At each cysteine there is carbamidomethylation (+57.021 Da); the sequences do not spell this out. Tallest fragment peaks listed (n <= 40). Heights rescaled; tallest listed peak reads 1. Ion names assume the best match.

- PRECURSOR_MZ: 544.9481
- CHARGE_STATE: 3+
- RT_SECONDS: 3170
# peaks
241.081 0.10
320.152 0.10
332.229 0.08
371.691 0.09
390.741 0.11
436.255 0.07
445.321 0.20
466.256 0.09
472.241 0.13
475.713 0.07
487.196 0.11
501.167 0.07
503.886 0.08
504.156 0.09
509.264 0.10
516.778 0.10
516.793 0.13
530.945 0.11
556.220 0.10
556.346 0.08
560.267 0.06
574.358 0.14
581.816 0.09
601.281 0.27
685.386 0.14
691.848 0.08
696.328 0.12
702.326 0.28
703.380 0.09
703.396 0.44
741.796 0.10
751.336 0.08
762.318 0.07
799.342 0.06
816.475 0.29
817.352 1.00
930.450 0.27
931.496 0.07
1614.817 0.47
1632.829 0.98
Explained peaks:
  332.229 y3
  445.321 y4
  574.358 y5
  703.396 y6
  816.475 y7
  931.496 y8
  466.256 y8^2+
  516.778 y9^2+
  472.241 b4
  601.281 b5
  702.326 b6
  817.352 b7
  930.450 b8
  556.346 y5-18
  685.386 y6-18
  799.342 b7-18
  1632.829 prec
Candidate peptides:
  KDDIETDIEELGKK, probability 99%
Modified residues: none; Chemical formula: C69H117N17O28; Calculated monoisotopic mass: 1631.8254 Da; Mass error: -1.8 ppm; Cleavages seen: 8 of 13; Source protein: Diaminopimelate decarboxylase (lysA, A0A1M5PYZ0); Measured neutral mass: 1631.822 Da; Order taken from the database: K1-I4, G12-K14

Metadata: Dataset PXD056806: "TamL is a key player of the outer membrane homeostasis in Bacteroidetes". Organism of origin: Flavobacterium johnsoniae. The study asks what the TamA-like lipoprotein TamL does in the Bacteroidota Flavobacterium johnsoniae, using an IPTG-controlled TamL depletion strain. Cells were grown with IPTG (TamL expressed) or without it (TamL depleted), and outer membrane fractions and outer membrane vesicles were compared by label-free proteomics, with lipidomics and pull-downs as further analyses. Experimental condition: medium: CYE medium. Proteins were digested with trypsin. For these measurements the instrument was timsTOF Pro.